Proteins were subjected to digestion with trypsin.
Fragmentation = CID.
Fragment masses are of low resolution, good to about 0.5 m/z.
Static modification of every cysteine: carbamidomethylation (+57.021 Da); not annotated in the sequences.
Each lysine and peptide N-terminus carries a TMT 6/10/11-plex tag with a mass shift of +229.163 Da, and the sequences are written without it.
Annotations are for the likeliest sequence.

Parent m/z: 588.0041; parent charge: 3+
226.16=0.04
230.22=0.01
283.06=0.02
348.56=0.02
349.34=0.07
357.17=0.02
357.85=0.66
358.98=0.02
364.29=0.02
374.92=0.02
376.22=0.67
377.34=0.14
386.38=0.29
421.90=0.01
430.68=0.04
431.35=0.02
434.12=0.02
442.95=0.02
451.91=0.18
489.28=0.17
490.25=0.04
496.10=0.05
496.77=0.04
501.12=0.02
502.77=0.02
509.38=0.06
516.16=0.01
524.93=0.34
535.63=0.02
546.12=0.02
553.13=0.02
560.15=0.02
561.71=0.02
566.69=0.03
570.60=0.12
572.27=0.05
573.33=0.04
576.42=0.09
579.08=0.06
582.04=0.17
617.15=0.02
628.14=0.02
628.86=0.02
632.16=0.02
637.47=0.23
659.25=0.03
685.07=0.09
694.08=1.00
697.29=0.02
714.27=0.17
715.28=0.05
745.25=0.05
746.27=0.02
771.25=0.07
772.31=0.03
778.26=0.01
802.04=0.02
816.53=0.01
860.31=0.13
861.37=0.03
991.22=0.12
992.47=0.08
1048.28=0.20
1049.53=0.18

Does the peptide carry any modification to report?
Negative.

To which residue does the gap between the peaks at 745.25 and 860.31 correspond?
The gap amounts to 115.06; the matching residue is aspartate (D) at residue mass 115.03.

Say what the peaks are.
y1 +K (376.22), y2 +L (489.28), y4 +PQ (714.27), y4++ (357.85), y5 +G (771.25), y5++ (386.38), y6++ +M (451.91), y7++ +D (509.38), b2 +GF (434.12), b5 +PTI (745.25), b6 +D (860.31), b6++ (430.68), b7 +M (991.22), b7++ (496.10), b8 +G (1048.28), b8++ (524.93), b10++ +PQ (637.47), b11++ +L (694.08), b10-H2O++ (628.14), precursor-H2O+++ (582.04), y1 isotope (377.34), y2 isotope (490.25), y4 isotope (715.28), b5 isotope (746.27), y5 isotope (772.31), b6 isotope (861.37)

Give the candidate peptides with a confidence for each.
  GFPTIDMGPQLK - 99%

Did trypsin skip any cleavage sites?
No.